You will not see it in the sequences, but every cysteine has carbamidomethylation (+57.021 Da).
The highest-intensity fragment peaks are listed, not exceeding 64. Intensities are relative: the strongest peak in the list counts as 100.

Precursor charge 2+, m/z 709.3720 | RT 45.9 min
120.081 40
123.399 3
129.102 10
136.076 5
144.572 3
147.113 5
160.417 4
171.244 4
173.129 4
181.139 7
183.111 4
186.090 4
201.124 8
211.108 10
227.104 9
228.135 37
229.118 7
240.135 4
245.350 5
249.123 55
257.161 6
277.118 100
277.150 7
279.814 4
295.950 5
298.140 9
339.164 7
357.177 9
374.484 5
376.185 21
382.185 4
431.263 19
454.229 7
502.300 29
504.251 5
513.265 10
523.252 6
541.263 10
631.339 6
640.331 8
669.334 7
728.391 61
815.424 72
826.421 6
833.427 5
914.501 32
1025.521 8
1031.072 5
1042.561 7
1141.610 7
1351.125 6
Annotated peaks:
- 147.113: y_1
- 431.263: y_4
- 502.300: y_5
- 631.339: y_6
- 728.391: y_7
- 815.424: y_8
- 914.501: y_9
- 1042.561: y_10
- 1141.610: y_11
- 277.118: b_2
- 376.185: b_3
- 504.251: b_4
- 129.102: y_1-H2O
- 257.161: y_2-H2O
- 1025.521: y_10-NH3
- 513.265: y_10-NH3++
- 249.123: a_2
- 201.124: int EV-CO
- 211.108: int EV-H2O
- 227.104: int PE
- 228.135: int VQ
- 229.118: int EV
- 298.140: int PEA
- 339.164: int EVQ-H2O
- 357.177: int EVQ
- 454.229: int PEAGV
- 120.081: imm(F)
Top hit: FEVQVSPEAGVQK
Reliability: 0.99
Other contenders: -
Modifications: none; Elemental formula: C63H100N16O21; Intensity explained: 83%; Backbone bonds with an ion: 9 of 12; Source protein: Filamin-C (FLNC, Q14315); Location: 561-573; Neutral mass: 1416.729 Da; Residues whose order the peaks leave open: F1-E2, G10-Q12

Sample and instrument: Origin (species): Homo sapiens. Fragmentation method: HCD.